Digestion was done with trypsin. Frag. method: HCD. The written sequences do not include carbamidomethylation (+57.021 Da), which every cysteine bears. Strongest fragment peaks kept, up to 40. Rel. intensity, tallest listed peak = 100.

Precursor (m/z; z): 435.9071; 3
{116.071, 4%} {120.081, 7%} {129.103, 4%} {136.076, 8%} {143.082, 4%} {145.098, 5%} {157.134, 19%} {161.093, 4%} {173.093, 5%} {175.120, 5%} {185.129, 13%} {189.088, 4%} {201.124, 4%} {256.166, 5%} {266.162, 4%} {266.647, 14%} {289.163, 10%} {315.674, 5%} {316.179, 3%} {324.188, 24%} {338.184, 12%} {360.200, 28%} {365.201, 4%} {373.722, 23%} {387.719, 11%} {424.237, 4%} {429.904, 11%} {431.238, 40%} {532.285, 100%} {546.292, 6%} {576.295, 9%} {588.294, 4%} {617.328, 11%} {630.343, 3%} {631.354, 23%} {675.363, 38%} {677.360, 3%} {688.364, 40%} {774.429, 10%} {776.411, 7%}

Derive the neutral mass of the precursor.
Subtract 1.00728 from the m/z and multiply the result by 3: 1304.699 Da.

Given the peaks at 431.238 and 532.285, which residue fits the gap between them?
With a residue mass of 101.048, threonine (T) matches the gap of 101.047.

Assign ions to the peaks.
[(175.120, "y1 +R"), (289.163, "y2 +N"), (360.200, "y3 +A"), (431.238, "y4 +A"), (532.285, "y5 +T"), (266.647, "y5 2+"), (631.354, "y6 +V"), (316.179, "y6 2+"), (266.162, "b2 +KH"), (576.295, "b4 +FY"), (675.363, "b5 +V"), (338.184, "b5 2+"), (774.429, "b6 +V"), (387.719, "b6 2+"), (429.904, "precursor-H2O 3+"), (143.082, "AA internal"), (145.098, "TA-CO internal"), (173.093, "TA internal"), (201.124, "VT internal"), (120.081, "imm(F)"), (136.076, "imm(Y)")]

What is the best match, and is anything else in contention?
KHFYVVTAANR - 99%

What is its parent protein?
Myosin light chain kinase 3 (MYLK3, Q32MK0), residues 801 to 811.